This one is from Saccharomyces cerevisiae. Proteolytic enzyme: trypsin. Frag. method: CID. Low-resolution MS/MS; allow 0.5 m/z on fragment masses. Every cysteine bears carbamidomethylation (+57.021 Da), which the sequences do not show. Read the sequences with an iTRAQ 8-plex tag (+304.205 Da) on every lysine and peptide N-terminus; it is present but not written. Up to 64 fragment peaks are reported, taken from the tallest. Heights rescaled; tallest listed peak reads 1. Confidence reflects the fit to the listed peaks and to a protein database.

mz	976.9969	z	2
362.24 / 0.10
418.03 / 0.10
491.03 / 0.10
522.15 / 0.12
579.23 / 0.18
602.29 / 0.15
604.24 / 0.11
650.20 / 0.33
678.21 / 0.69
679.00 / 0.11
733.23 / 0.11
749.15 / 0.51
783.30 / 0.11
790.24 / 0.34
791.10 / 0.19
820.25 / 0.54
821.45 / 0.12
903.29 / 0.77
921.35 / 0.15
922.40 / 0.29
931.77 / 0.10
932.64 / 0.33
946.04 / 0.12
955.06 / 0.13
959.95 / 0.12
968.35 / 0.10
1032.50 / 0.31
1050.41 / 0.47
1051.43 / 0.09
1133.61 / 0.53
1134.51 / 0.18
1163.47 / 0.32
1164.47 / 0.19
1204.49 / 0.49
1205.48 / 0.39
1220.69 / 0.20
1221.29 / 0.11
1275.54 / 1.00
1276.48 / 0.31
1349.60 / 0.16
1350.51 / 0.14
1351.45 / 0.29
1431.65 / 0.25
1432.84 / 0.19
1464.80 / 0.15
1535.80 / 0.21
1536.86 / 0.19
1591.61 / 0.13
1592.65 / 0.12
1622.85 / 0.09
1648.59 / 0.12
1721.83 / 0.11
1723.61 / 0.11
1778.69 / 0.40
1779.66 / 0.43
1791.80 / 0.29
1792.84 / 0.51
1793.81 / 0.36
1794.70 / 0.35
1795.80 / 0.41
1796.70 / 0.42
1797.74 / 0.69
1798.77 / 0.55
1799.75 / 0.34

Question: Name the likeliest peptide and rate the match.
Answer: GCGVAATELGMLAGADR, confident, 99%

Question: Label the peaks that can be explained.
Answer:
b1	362.24
y4	418.03
b2	522.15
b3	579.23
y6	602.29
a4	650.20
b4	678.21
y7	733.23
b5	749.15
y8	790.24
y8 isotope	791.10
b6	820.25
y9	903.29
b7	921.35
y10	1032.50
b8	1050.41
b8 isotope	1051.43
y11	1133.61
y11 isotope	1134.51
b9	1163.47
b9 isotope	1164.47
y12	1204.49
y12 isotope	1205.48
y13	1275.54
y13 isotope	1276.48
b11	1351.45
y15	1431.65
y15 isotope	1432.84
b13	1535.80
b13 isotope	1536.86
y16	1591.61
b16	1778.69
b16 isotope	1779.66

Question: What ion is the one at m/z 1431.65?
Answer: The ion y15 accounts for m/z 1431.65: the last 15 residues (GVAATELGMLAGADR), charge 1+.

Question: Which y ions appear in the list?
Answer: y4, y6, y7, y8, y9, y10, y11, y12, y13, y15 and y16.

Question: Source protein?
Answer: 2-isopropylmalate synthase 2, mitochondrial (LEU9, Q12166), residues 280 to 296; it is shared, with other genes numbering 1.

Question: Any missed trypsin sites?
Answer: Zero.